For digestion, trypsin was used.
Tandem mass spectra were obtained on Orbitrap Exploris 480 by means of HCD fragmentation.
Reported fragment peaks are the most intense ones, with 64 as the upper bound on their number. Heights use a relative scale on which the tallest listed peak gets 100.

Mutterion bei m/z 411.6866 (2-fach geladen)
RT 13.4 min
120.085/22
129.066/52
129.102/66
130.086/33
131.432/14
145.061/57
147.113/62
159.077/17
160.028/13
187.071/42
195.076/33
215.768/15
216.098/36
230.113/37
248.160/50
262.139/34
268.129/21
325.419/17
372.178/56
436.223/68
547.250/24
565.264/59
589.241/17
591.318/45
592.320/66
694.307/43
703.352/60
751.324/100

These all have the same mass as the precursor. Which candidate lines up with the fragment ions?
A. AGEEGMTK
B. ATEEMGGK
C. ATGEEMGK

AGEEGMTK (A). Match counts for b and y ions: 7 for A, 2 for B and 3 for C.

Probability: 99%
Interpreted peaks: 751.32: y7+, 436.22: y4+, 129.10: y1-H2O+, 147.11: y1+, 565.26: y5+, 129.07: b2+, 248.16: y2+, 694.31: y6+, 187.07: internal GE, 230.11: a3+, 130.09: y1-NH3+, 547.25: y5-H2O+, 159.08: internal GE-CO